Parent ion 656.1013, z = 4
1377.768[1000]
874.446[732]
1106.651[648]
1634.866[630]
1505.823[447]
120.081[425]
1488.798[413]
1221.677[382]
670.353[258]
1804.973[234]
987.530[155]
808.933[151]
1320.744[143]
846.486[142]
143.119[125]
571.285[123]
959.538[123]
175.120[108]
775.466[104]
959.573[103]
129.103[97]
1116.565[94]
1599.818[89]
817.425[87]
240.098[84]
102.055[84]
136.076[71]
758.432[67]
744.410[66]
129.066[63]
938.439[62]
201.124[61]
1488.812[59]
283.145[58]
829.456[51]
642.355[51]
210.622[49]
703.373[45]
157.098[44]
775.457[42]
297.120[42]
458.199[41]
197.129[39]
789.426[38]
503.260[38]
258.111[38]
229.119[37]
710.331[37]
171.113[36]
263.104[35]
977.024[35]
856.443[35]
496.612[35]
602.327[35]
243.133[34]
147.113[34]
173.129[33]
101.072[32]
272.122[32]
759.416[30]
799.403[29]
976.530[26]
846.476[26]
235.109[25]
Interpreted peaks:
| m/z | ion |
|---|---|
| 101.072 | immonium Q |
| 102.055 | immonium E |
| 120.081 | immonium F |
| 129.103 | internal GV-CO |
| 143.119 | internal GI-CO |
| 157.098 | internal GV |
| 171.113 | internal GI |
| 175.120 | y1 |
| 201.124 | internal DI-CO |
| 229.119 | internal DI |
| 235.109 | internal SF |
| 240.098 | internal EQ-H2O |
| 243.133 | internal IE |
| 258.111 | internal EQ |
| 263.104 | internal DF |
| 272.122 | internal GVD |
| 458.199 | b4 |
| 571.285 | b5 |
| 602.327 | y16+++ |
| 642.355 | a6 |
| 670.353 | b6 |
| 744.410 | y13-H2O++ |
| 758.432 | y6-NH3 |
| 775.457 | y6 |
| 789.426 | a7 |
| 799.403 | b7-H2O |
| 808.933 | y14-H2O++ |
| 817.425 | b7 |
| 829.456 | y7-NH3 |
| 846.486 | y7 |
| 856.443 | b8-H2O |
| 874.446 | b8 |
| 959.538 | a9 |
| 959.573 | y8 |
| 976.530 | y17++ |
| 977.024 | y17++ isotope |
| 987.530 | b9 |
| 1106.651 | y9 |
| 1116.565 | b10 |
| 1221.677 | y10 |
| 1320.744 | y11 |
| 1377.768 | y12 |
| 1488.798 | y13-NH3 |
| 1505.823 | y13 |
| 1634.866 | y14 |
| 1804.973 | y16 |
Peptide: DARDIVFGIEQGVDFIAPSFIRR 99%
Monoisotopic mass: 2620.3762 Da; Share of listed intensity explained: 89%; Cleavages seen: 15 of 22; Source protein: Pyruvate kinase (pyk, P80885); Measured neutral mass: 2620.376 Da; Stretches of unproven order: D1-D4, P18-R22

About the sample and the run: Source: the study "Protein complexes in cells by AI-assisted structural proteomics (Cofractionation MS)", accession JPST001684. Derived from Bacillus subtilis subsp. subtilis str. 168. Sample conditions: strain: 168. The protease here was trypsin. Instrument used: Q Exactive.